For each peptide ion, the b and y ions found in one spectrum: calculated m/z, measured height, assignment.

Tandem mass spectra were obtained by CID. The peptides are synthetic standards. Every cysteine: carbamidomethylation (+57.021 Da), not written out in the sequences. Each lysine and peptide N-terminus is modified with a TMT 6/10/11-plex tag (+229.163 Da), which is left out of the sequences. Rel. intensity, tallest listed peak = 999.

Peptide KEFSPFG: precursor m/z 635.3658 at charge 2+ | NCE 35
223.108 : 80 <y(2)>
320.160 : 420 <y(3)>
407.193 : 100 <y(4)>
475.789 : 999 <b(4)++>
524.316 : 200 <b(5)++>
554.261 : 10 <y(5)>
587.428 : 200 <b(1)>
597.850 : 599 <b(6)++>
683.304 : 10 <y(6)>
716.471 : 230 <b(2)>
863.539 : 360 <b(3)>
950.571 : 799 <b(4)>

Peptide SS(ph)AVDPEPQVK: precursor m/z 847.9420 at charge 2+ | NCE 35
317.202 : 10 <b(1)>
376.276 : 60 <y(1)>
475.344 : 30 <y(2)>
484.201 : 20 <b(2)>
555.238 : 10 <b(3)>
654.306 : 110 <b(4)>
689.844 : 40 <y(10)++>
700.456 : 270 <y(4)>
769.333 : 500 <b(5)>
829.498 : 20 <y(5)>
926.551 : 999 <y(6)>
995.428 : 90 <b(7)>
1041.578 : 110 <y(7)>
1140.646 : 40 <y(8)>
1211.683 : 60 <y(9)>
1319.608 : 30 <b(10)>

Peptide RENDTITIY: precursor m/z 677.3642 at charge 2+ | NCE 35
295.165 : 49 <y(2)>
372.696 : 407 <b(4)++>
386.271 : 25 <b(1)>
396.213 : 12 <y(3)>
423.219 : 123 <b(5)++>
479.761 : 197 <b(6)++>
515.314 : 25 <b(2)>
530.285 : 900 <b(7)++>
586.827 : 999 <b(8)++>
610.345 : 12 <y(5)>
629.357 : 25 <b(3)>
744.384 : 234 <b(4)>
845.431 : 49 <b(5)>
958.516 : 185 <b(6)>
1059.563 : 197 <b(7)>
1172.647 : 49 <b(8)>

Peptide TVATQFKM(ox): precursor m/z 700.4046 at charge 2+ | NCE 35
331.218 : 143 <b(1)>
430.286 : 214 <b(2)>
501.323 : 285 <b(3)>
523.311 : 143 <y(2)>
535.299 : 428 <y(7)++>
602.371 : 143 <b(4)>
617.882 : 999 <b(7)++>
670.380 : 285 <y(3)>
730.430 : 143 <b(5)>
798.438 : 71 <y(4)>
877.498 : 143 <b(6)>
899.486 : 214 <y(5)>
970.523 : 214 <y(6)>
1069.591 : 143 <y(7)>

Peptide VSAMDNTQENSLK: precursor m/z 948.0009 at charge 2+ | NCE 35
329.239 : 120 <b(1)>
376.276 : 210 <y(1)>
416.271 : 120 <b(2)>
487.308 : 160 <b(3)>
489.360 : 100 <y(2)>
576.392 : 140 <y(3)>
618.348 : 120 <b(4)>
690.435 : 230 <y(4)>
733.375 : 999 <b(5)>
819.477 : 150 <y(5)>
847.418 : 130 <b(6)>
1048.584 : 120 <y(7)>
1076.524 : 110 <b(8)>
1162.627 : 959 <y(8)>
1205.567 : 190 <b(9)>
1277.653 : 250 <y(9)>
1319.610 : 110 <b(10)>
1406.642 : 90 <b(11)>
1408.694 : 160 <y(10)>
1479.731 : 100 <y(11)>
1519.726 : 160 <b(12)>
1566.763 : 320 <y(12)>

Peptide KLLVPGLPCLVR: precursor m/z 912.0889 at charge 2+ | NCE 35
387.271 : 20 <y(3)>
533.873 : 30 <b(6)++>
547.302 : 30 <y(4)>
587.428 : 390 <b(1)>
590.415 : 110 <b(7)++>
638.941 : 20 <b(8)++>
644.355 : 130 <y(5)>
700.512 : 350 <b(2)>
718.957 : 100 <b(9)++>
757.439 : 170 <y(6)>
775.499 : 30 <b(10)++>
813.596 : 999 <b(3)>
814.460 : 230 <y(7)>
825.033 : 90 <b(11)++>
911.513 : 10 <y(8)>
912.665 : 20 <b(4)>
1009.717 : 30 <b(5)>
1010.582 : 250 <y(9)>
1066.739 : 50 <b(6)>
1123.666 : 230 <y(10)>
1179.823 : 250 <b(7)>
1236.750 : 400 <y(11)>
1436.906 : 10 <b(9)>
1549.990 : 40 <b(10)>
1649.059 : 130 <b(11)>

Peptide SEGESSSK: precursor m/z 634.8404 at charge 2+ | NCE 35
317.202 : 250 <b(1)>
376.276 : 290 <y(1)>
446.245 : 829 <b(2)>
463.308 : 260 <y(2)>
476.743 : 60 <y(7)++>
503.266 : 290 <b(3)>
550.340 : 290 <y(3)>
637.372 : 10 <y(4)>
719.341 : 240 <b(5)>
766.414 : 170 <y(5)>
806.373 : 160 <b(6)>
823.436 : 999 <y(6)>
893.405 : 150 <b(7)>
952.478 : 290 <y(7)>

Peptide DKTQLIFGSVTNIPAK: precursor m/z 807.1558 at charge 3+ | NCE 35
272.686 : 10 <y(3)++>
345.197 : 30 <b(1)>
376.276 : 130 <y(1)>
447.313 : 30 <y(2)>
466.284 : 40 <b(4)++>
522.826 : 130 <b(5)++>
544.366 : 919 <y(3)>
579.368 : 240 <b(6)++>
652.903 : 190 <b(7)++>
657.450 : 100 <y(4)>
681.413 : 80 <b(8)++>
702.455 : 10 <b(2)>
724.929 : 240 <b(9)++>
771.493 : 100 <y(5)>
774.464 : 110 <b(10)++>
824.987 : 160 <b(11)++>
859.506 : 10 <y(14)++>
872.540 : 360 <y(6)>
882.009 : 440 <b(12)++>
931.561 : 10 <b(4)>
938.551 : 999 <b(13)++>
971.609 : 40 <y(7)>
1022.596 : 30 <b(15)++>
1038.135 : 30 <y(15)++>
1044.645 : 20 <b(5)>
1058.641 : 20 <y(8)>
1115.662 : 50 <y(9)>
1157.729 : 60 <b(6)>
1262.731 : 40 <y(10)>
1304.798 : 20 <b(7)>
1361.819 : 10 <b(8)>

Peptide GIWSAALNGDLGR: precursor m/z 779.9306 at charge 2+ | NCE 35
287.192 : 140 <b(1)>
345.224 : 789 <y(3)>
400.276 : 300 <b(2)>
443.741 : 20 <y(9)++>
460.251 : 20 <y(4)>
517.273 : 50 <y(5)>
586.355 : 210 <b(3)>
631.316 : 90 <y(6)>
673.387 : 180 <b(4)>
744.424 : 350 <b(5)>
815.461 : 430 <b(6)>
886.474 : 140 <y(9)>
928.545 : 220 <b(7)>
973.506 : 300 <y(10)>
1042.588 : 120 <b(8)>
1099.610 : 40 <b(9)>
1159.585 : 460 <y(11)>
1214.637 : 999 <b(10)>
1272.670 : 70 <y(12)>
1327.721 : 50 <b(11)>
1384.742 : 70 <b(12)>

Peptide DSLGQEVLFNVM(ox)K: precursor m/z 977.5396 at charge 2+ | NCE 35
345.197 : 358 <b(1)>
376.276 : 284 <y(1)>
432.229 : 247 <b(2)>
523.311 : 197 <y(2)>
545.313 : 345 <b(3)>
602.335 : 210 <b(4)>
622.380 : 185 <y(3)>
730.393 : 444 <b(5)>
736.422 : 456 <y(4)>
805.445 : 25 <y(12)++>
859.436 : 888 <b(6)>
883.491 : 629 <y(5)>
958.504 : 999 <b(7)>
996.575 : 555 <y(6)>
1071.588 : 987 <b(8)>
1095.643 : 432 <y(7)>
1218.657 : 691 <b(9)>
1224.686 : 247 <y(8)>
1332.700 : 469 <b(10)>
1352.745 : 123 <y(9)>
1409.766 : 395 <y(10)>
1431.768 : 530 <b(11)>
1522.850 : 99 <y(11)>
1578.803 : 185 <b(12)>
1609.882 : 469 <y(12)>

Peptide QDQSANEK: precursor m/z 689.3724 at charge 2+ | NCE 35
358.229 : 170 <b(1)>
376.276 : 330 <y(1)>
473.256 : 999 <b(2)>
505.318 : 90 <y(2)>
601.314 : 240 <b(3)>
619.361 : 160 <y(3)>
759.383 : 100 <b(5)>
777.430 : 280 <y(5)>
873.426 : 100 <b(6)>
905.489 : 569 <y(6)>
1002.469 : 330 <b(7)>
1020.516 : 370 <y(7)>

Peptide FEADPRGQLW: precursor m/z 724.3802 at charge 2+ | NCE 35
506.281 : 20 <b(2)>
565.793 : 10 <b(8)++>
622.335 : 30 <b(9)++>
692.345 : 999 <b(4)>
756.415 : 909 <y(6)>

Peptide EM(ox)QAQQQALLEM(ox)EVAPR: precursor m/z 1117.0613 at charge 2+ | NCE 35
442.277 : 999 <y(4)>
718.355 : 500 <y(6)>
847.398 : 500 <y(7)>
960.482 : 500 <y(8)>
961.461 : 500 <b(6)>
1073.566 : 500 <y(9)>
1089.520 : 500 <b(7)>
1144.603 : 500 <y(10)>
1160.557 : 500 <b(8)>
1273.641 : 999 <b(9)>
1386.725 : 999 <b(10)>
1515.767 : 999 <b(11)>